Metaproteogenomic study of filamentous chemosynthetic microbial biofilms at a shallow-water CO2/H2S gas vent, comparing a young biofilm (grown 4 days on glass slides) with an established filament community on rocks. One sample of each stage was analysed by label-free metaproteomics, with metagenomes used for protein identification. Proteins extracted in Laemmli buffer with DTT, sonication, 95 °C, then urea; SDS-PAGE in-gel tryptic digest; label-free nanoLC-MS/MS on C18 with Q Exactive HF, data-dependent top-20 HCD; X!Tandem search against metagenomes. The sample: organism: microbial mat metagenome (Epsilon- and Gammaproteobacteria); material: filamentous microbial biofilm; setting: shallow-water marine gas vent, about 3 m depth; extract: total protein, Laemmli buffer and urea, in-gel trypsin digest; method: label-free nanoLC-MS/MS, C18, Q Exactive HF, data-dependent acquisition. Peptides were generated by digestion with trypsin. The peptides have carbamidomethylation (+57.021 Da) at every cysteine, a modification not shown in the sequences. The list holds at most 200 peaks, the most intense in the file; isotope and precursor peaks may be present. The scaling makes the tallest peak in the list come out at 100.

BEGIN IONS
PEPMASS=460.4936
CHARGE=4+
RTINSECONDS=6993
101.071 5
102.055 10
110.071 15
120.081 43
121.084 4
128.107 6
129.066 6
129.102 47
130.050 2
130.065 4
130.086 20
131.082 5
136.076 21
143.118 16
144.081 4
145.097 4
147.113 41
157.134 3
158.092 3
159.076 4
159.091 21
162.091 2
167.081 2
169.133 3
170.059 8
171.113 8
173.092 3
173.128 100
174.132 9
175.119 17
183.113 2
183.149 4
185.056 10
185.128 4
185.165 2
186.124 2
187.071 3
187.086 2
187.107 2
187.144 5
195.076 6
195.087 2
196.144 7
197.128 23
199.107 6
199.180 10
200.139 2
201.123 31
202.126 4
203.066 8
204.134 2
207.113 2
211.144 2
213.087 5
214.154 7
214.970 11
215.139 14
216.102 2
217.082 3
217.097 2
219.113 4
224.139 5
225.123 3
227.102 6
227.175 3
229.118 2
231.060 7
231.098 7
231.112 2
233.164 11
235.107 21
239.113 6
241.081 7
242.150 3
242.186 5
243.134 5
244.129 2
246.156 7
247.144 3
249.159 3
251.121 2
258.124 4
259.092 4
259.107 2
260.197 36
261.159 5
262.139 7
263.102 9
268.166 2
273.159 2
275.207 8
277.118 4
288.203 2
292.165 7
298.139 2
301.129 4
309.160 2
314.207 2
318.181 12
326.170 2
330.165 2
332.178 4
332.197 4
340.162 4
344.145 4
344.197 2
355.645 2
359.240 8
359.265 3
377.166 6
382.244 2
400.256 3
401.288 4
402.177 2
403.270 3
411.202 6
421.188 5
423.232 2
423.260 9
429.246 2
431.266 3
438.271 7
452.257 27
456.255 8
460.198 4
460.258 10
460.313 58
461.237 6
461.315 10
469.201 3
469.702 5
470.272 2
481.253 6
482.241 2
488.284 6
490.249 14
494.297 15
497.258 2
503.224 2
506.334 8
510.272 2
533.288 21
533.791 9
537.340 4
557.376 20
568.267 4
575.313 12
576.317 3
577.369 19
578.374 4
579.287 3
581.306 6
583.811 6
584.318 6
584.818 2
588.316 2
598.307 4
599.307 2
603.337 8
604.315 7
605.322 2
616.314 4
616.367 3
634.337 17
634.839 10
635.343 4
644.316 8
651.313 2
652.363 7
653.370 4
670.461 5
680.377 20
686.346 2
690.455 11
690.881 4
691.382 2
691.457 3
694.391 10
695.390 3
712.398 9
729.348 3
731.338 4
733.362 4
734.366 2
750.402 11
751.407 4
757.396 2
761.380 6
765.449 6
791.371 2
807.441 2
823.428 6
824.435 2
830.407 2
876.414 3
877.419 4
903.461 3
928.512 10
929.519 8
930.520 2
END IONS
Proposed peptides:
* SLEEITTHYIDVYKK [0.99]
Mods: none; Molecular formula: C84H131N19O27; Precursor mass error: -0.5 ppm; Intensity explained: 30%; Bonds covered: 13 of 14; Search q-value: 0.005; Residues the ladder does not order: S1-L2
Peak labels: y1 (147.11) | y2 (275.21) | y3 (438.27) | y4 (537.34) | y5 (652.36) | y6 (765.45) | y7 (928.51) | y8^2 (533.29) | y9^2 (583.81) | y10^2 (634.34) | y10^3 (423.23) | y11^2 (690.88) | b2 (201.12) | b3 (330.17) | y1-18 (129.10) | y1-17 (130.09) | b2-18 (183.11) | a2 (173.13) | int(TTH) (340.16) | int(THY) (402.18) | int(TTHY) (503.22) | E immonium (102.06) | H immonium (110.07) | Y immonium (136.08) | a2+i (174.13) | b2+i (202.13) | y8^2+i (533.79) | y9^2+i (584.32) | y9^2+2i (584.82) | y10^2+i (634.84) | y10^2+2i (635.34) | y5+i (653.37) | y11^2+i (691.38) | y7+i (929.52) | y7+2i (930.52)